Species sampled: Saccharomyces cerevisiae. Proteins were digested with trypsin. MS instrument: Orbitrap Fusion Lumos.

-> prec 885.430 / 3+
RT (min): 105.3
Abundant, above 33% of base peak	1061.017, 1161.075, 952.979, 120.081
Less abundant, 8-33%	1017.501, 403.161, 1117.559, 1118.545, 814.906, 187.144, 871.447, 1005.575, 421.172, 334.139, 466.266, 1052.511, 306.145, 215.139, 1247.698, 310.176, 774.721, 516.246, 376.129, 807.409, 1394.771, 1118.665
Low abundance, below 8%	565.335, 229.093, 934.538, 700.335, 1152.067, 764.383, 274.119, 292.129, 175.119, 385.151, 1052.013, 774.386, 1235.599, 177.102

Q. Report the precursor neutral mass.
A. 2653.268 Da, calculated as (m/z − 1.00728) × 3.

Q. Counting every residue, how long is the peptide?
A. Peptide length = 22 residues.

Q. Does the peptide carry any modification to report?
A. Yes, this peptide carries acetylation on the N-terminus.

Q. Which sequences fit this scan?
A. [+42.0106]-SGFSLSEYLTKFQTTDRESYPR
Reliability: firm
Other possibilities: none found

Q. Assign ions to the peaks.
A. 120.081: imm F; 175.119: y1+; 187.144: int(LT-CO); 215.139: int(LT); 274.119: int(GFS-H2O); 292.129: int(GFS); 306.145: a3+; 334.139: b3+; 403.161: b4-H2O+; 421.172: b4+; 516.246: b5-H2O+; 700.335: y11++; 764.383: y12++; 774.386: y19+++; 774.721: y19+++ M+1; 807.409: y6+; 814.906: y13++; 871.447: y14++; 952.979: y15++; 1017.501: y16++; 1052.013: y17-H2O++; 1052.511: y17-NH3++; 1061.017: y17++; 1117.559: y18++; 1152.067: y19-H2O++; 1161.075: y19++